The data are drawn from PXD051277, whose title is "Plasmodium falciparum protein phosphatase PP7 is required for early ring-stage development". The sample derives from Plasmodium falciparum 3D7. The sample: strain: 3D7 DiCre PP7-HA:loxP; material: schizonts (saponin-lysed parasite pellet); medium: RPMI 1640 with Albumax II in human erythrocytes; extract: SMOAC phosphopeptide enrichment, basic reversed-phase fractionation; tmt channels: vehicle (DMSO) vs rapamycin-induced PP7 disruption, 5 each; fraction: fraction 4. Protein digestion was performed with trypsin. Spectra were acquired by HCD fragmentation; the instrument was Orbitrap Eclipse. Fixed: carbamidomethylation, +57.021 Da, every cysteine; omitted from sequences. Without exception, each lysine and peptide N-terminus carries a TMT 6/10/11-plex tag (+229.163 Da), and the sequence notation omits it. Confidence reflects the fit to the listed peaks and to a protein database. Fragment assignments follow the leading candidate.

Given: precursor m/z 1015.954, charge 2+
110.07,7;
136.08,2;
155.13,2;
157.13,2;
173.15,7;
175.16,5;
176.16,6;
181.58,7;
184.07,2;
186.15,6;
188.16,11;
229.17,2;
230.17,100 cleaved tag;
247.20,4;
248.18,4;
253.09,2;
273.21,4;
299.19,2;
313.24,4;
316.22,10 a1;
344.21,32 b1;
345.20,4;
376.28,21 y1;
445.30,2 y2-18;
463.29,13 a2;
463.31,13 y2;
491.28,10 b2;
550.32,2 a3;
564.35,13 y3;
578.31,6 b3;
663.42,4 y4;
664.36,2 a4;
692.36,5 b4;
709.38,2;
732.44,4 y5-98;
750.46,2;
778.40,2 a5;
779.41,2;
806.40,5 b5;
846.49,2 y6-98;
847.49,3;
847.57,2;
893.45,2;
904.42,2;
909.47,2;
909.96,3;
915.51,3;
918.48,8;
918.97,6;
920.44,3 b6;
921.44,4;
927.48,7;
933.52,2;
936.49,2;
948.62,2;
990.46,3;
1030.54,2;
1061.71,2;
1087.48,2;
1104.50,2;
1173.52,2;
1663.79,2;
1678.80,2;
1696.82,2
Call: NFSNNNS[Phospho]NS[Phospho]VTSK (confident)
Molecular formula: C72[13C]8H131N21[15N]2O34P2
Theoretical neutral mass: 2029.8913 Da
Intensity explained: 62%
Backbone bonds with an ion: 10 of 12
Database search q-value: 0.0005
From protein: Uncharacterized protein (PF3D7_1003000, Q8IK06)
Observed mass: 2029.893 Da
Order not fixed by the main ion series: S7-S9